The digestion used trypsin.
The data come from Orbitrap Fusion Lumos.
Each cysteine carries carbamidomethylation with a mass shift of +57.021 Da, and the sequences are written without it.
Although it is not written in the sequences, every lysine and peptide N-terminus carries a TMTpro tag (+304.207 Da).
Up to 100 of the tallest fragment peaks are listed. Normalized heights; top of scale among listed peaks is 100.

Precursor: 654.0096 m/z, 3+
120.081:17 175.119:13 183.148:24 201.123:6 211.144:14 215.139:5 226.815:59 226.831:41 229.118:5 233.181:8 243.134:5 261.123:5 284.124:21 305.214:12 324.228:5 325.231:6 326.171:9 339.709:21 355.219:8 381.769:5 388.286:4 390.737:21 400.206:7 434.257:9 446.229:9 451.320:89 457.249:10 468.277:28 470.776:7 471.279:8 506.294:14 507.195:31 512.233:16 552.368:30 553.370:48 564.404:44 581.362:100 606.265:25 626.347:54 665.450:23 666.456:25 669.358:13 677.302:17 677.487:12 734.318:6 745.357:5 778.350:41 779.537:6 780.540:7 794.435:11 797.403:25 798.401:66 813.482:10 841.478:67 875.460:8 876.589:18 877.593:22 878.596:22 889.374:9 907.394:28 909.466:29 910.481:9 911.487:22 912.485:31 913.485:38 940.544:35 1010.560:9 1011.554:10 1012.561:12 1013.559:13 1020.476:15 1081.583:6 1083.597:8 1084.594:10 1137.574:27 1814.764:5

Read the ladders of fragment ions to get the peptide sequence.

From precursor m/z 654.0096 and charge 3+, the neutral mass comes to 1959.007 Da.

From the C-terminus, the y series, with water plus one proton (19.018) as its origin:
y1 175.119: +156.101 = R
y 507.195: +332.076 = unidentified residues
y 606.265: +99.070 = V
y 677.302: +71.037 = A
y 778.350: +101.048 = T
y 907.394: +129.044 = E
y 1020.476: +113.082 = L/I
Spacing between the final y ion and MH+: 939.54 = unidentified residues

b series, N-terminal end first, starting from the mass of a proton (1.007):
b1 468.277: +467.270 = Y with the terminal +304.21
b2 581.362: +113.085 = L/I
b4 841.478: +260.116 = a mass that would fit L/I + M(+15.99), or P + Y
b5 940.544: +99.066 = V

These steps get as far as YL(260.116 Da)VLETAV(332.076 Da)R, leaving the gaps open. Mass does not tell L from I, so L stands for either.

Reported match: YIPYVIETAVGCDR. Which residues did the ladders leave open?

Gap 260.116 -> PY (260.116)
Gap 332.076 -> GC[Carbamidomethyl]D (332.079)
Peptide mass: 1959.010 Da (calculated).

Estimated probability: 99%
Matched peaks: 581.362 (b2) | 841.478 (b4) | 553.370 (a2) | 778.350 (y7) | 940.544 (b5) | 507.195 (y4) | 907.394 (y8) | 468.277 (b1) | 606.265 (y5) | 677.302 (y6) | 1020.476 (y9) | 175.119 (y1) | 305.214 (whole tag) | 813.482 (a4) | 889.374 (y8-H2O)
Apparently also in the isolation window: YGTPADIDFLIK [z=3] - 451.320 (y1) | 564.404 (y2) | 626.347 (b3) | 677.487 (y3) | 794.435 (b5) | 909.466 (b6) | 1137.574 (b8)